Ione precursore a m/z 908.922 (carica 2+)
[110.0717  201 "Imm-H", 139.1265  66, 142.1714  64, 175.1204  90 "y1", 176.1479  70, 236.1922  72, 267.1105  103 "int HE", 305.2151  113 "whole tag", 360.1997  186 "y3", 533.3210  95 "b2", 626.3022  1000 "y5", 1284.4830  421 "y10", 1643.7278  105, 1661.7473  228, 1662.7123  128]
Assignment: [TMTpro]-LDGYYC[Carbamidomethyl]DHEQGR
Assignment confidence: good, 90%
Elemental formula: C71[13C]7H114N20[15N]2O26S
Theoretical neutral mass: 1815.8171 Da
Intensity explained: 75%
Source protein: Disintegrin and metalloproteinase domain-containing protein 11 (Adam11, Q9R1V4)
Protein positions: 534-545
Neutral mass: 1815.829 Da
Stretches of unproven order: L1-D2, G3-D7, H8-E9, Q10-G11

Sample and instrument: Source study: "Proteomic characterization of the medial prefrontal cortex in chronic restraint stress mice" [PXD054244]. Biological source: Mus musculus. Sample details: material: medial prefrontal cortex. The protease used was trypsin. Analysis was carried out on Orbitrap Fusion Lumos.